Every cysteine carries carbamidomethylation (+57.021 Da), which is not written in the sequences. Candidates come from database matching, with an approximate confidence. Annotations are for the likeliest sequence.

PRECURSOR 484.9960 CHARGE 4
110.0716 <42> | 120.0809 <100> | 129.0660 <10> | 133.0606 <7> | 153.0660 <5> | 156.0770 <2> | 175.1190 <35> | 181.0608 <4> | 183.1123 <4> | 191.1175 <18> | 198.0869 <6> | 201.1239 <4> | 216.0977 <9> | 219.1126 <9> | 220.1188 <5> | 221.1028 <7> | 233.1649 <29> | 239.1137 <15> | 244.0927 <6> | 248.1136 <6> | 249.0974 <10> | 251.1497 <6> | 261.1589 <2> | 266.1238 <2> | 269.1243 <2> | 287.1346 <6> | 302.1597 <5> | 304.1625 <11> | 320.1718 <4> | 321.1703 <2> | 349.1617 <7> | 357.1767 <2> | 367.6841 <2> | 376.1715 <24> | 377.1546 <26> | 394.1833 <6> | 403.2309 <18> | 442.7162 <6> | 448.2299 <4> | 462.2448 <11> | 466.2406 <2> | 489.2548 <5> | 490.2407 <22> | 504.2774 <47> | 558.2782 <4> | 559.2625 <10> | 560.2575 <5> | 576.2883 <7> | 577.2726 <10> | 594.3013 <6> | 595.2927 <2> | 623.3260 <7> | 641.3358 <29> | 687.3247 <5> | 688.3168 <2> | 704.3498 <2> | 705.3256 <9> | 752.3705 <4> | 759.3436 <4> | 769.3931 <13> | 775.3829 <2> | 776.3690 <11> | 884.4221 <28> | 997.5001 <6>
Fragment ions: 175.1190 is y1 +R | 304.1625 is y2 +E | 403.2309 is y3 +V | 504.2774 is y4 +T | 641.3358 is y5 +H | 321.1703 is y5++ | 769.3931 is y6 +Q | 884.4221 is y7 +N[+0.9840] | 442.7162 is y7++ | 997.5001 is y8 +I | 394.1833 is b3 +QQH | 594.3013 is b5 +LS | 287.1346 is y2-NH3 | 623.3260 is y5-H2O | 752.3705 is y6-NH3 | 239.1137 is b2-H2O | 376.1715 is b3-H2O | 377.1546 is b3-NH3 | 489.2548 is b4-H2O | 490.2407 is b4-NH3 | 576.2883 is b5-H2O | 577.2726 is b5-NH3 | 704.3498 is b6-H2O | 705.3256 is b6-NH3 | 775.3829 is b7-H2O | 776.3690 is b7-NH3 | 183.1123 is internal LS-H2O | 191.1175 is internal AF-CO | 198.0869 is internal SQ-H2O | 201.1239 is internal LS | 216.0977 is internal SQ | 219.1126 is internal AF | 233.1649 is internal FI-CO | 244.0927 is internal N[+0.9840]Q | 251.1497 is internal HL | 261.1589 is internal FI | 266.1238 is internal QH | 357.1767 is internal IN[+0.9840]Q | 466.2406 is internal QHLS | 110.0716 is imm(H) | 120.0809 is imm(F)
Suggested sequence: QQHLSQAFIN[+0.9840]QHTVER
Estimated confidence: 0.95
PTMs: deamidation on N10
Elemental formula: C83H129N27O27
Precursor error: -0.1 ppm
Explained intensity: 83%
Backbone bonds with an ion: 10 of 15
Observed mass: 1935.955 Da
Order not fixed by the main ion series: Q1-H3, L4-S5, Q6-F8

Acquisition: The sample derives from Homo sapiens. Digest: trypsin. Fragmentation = HCD.